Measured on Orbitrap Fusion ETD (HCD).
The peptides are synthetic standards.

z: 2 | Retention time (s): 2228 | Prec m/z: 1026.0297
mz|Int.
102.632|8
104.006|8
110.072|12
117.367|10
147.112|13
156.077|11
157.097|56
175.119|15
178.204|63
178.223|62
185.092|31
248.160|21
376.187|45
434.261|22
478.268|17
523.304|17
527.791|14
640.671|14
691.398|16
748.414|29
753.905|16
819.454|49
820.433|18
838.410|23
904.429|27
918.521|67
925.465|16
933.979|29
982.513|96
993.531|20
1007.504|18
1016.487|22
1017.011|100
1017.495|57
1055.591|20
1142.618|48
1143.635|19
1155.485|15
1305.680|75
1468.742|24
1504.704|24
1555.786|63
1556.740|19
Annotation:
- 147.112: y1 +K
- 248.160: y2 +T
- 434.261: y4 +SV
- 1055.591: y10
- 1142.618: y11 +S
- 1305.680: y12 +Y
- 1468.742: y13 +Y
- 1555.786: y14 +S
- 933.979: y17++ +PTL
- 185.092: b2 +PS
- 1504.704: b14
- 925.465: y17-NH3++
- 478.268: b5-H2O
- 157.097: a2
- 1017.011: p-H2O++
- 110.072: imm. H
- 1143.635: y11 iso1
Peptide matches:
* PSPTLSYYSSGLHNISVTK	99%
Modifications: none; Molecular formula: C92H143N23O30; Calculated mass: 2050.0371 Da; Precursor error: +3.8 ppm; Cleavages seen: 10 of 18; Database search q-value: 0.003; Precursor neutral mass: 2050.045 Da